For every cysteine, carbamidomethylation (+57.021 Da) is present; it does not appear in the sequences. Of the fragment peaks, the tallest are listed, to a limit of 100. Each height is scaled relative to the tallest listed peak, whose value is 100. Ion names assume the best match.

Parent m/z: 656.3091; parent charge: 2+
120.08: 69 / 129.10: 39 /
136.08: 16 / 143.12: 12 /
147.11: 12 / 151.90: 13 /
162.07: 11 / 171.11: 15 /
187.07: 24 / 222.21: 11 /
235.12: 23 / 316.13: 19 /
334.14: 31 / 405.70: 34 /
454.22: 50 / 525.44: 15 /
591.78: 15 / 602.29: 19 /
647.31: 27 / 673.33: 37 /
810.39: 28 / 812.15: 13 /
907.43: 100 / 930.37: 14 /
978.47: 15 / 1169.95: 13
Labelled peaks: y_5 673.33 | y_6 +H 810.39 | y_6++ 405.70 | y_7 +P 907.43 | y_7++ 454.22 | y_8 +A 978.47 | y_10++ +GF 591.78 | b_2 +EG 187.07 | b_3 +F 334.14 | b_3-H2O 316.13 | precursor-H2O++ 647.31 | internal-PH 235.12 | F immonium 120.08 | Y immonium 136.08
Top hit: EGFAPHTAYRY [98%]
Modifications: none; Calculated monoisotopic mass: 1310.6044 Da; Explained intensity: 72%; Cleavages seen: 6 of 10; Peptide ends: one end was not made by the enzyme; Order not fixed by the main ion series: T7-Y11

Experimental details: Protein cleavage by trypsin. Instrument of acquisition: Q Exactive HF.